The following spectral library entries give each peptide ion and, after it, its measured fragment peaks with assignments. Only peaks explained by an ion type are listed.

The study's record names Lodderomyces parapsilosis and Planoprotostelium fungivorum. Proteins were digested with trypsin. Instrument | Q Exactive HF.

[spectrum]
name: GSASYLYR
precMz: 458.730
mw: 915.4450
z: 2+
Mass;I(rel);assignment
131.081;16.8;internal-SA-CO
136.076;100.0;Imm-Y
145.062;17.4;b2
159.077;17.5;internal-SA
175.118;77.1;y1
198.087;18.8;b3-H2O
338.181;19.5;y2
451.264;41.4;y3
614.328;31.5;y4
701.363;52.5;y5
772.395;19.1;y6
Estimated probability: 0.99

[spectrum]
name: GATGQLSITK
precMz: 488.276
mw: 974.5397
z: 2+
Mass;I(rel);assignment
129.066;28.7;b2
129.102;47.0;y1-H2O
130.087;31.6;y1-NH3
131.081;11.4;internal-TG-CO
141.066;15.6;internal-TG-H2O
147.113;46.1;y1
158.093;10.6;internal-GQ-CO
159.077;19.3;internal-TG
173.128;17.6;internal-LS-CO
186.087;29.5;internal-GQ
197.128;9.1;internal-IT-H2O
201.123;18.0;internal-LS
212.102;11.1;b3-H2O
215.139;11.0;internal-IT
230.113;11.6;b3
230.151;21.6;y2-H2O
248.161;100.0;y2
269.124;22.0;b4-H2O
287.134;24.3;b4
361.244;23.9;y3
386.201;10.5;internal-GQLS
448.277;59.4;y4
561.362;50.4;y5
672.399;18.7;y6-NH3
689.416;13.7;y6
746.441;55.9;y7
847.483;16.9;y8
Estimated probability: 0.99